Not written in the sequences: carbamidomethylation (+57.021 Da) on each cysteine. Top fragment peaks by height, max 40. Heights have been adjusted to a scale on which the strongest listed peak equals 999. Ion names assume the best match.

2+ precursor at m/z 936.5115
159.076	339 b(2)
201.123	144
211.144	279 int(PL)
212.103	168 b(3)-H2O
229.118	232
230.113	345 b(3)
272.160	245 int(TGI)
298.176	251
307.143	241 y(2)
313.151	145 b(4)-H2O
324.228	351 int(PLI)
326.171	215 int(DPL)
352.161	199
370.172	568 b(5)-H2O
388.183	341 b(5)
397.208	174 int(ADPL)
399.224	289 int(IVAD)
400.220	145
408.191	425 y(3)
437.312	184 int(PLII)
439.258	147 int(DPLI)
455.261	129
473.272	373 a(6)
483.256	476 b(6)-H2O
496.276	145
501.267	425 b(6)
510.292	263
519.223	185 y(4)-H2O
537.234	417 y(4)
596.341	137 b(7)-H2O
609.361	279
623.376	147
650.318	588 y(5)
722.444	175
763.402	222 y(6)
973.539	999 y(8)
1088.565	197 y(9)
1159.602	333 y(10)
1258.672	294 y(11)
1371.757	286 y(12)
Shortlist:
* TGATGIIVADPLIIETCK | almost certain, 99%
Formula: C82H142N20O27S | Calculated monoisotopic mass: 1871.0074 Da | Precursor error: +0.6 ppm

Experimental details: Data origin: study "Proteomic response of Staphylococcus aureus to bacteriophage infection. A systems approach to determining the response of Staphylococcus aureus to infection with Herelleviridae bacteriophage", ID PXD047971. Species sampled: Staphylococcus aureus. Conditions of this sample: strain: SA191REV (sequence type 239); material: cells; medium: LB. The proteins underwent trypsin digestion. The experiment used Q Exactive HF as its mass spectrometer.